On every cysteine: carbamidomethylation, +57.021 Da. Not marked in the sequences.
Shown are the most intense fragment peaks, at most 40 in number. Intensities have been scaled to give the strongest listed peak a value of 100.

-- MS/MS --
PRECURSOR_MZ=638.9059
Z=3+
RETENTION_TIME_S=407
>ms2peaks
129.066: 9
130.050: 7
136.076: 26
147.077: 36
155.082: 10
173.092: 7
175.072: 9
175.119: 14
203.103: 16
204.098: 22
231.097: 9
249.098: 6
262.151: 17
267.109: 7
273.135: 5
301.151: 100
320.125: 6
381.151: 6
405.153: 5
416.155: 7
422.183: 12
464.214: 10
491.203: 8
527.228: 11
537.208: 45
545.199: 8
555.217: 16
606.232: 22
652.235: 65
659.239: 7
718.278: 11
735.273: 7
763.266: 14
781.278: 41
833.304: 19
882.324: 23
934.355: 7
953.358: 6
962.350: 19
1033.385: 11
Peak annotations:
175.119  y1 +R
262.151  y2 +S
422.183  y3 +C
537.208  y4 +S(fo)
652.235  y5 +D
781.278  y6 +E
882.324  y7 +T
953.358  y8 +A
175.072  b2 +SS
555.217  b5 +NEH
718.278  b6 +Y
833.304  b7 +D
962.350  b8 +E
1033.385  b9 +A
405.153  y3-17
763.266  y6-18
147.077  a2
934.355  a8
155.082  int(AT-18)
173.092  int(AT)
203.103  int(TE-28)
231.097  int(TE)
249.098  int(EH-18)
267.109  int(EH)
381.151  int(NEH)
416.155  int(HYD)
545.199  int(EHYD)
136.076  Y immonium
Likeliest peptide: SSNEHYDEATEDS(fo)CSR
P(correct): 90%
Other candidates: none
Calculated monoisotopic mass: 1913.6970 Da | Matched intensity: 69% | Order not fixed by the main ion series: N3-H5

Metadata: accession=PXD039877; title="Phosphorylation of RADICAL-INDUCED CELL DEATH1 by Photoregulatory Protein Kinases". Organism of origin: Arabidopsis thaliana. In vitro kinase assay with GST-RCD1 and GST-PPKs; SDS-PAGE, in-gel trypsin digestion, TiO2 phosphopeptide enrichment. Recorded for this sample: material: recombinant GST-RCD1 protein; treatment: in vitro kinase assay with GST-PPK1; extract: TiO2 phosphopeptide enrichment. The digest was prepared with trypsin. MS/MS on Q Exactive HF, fragmentation by HCD.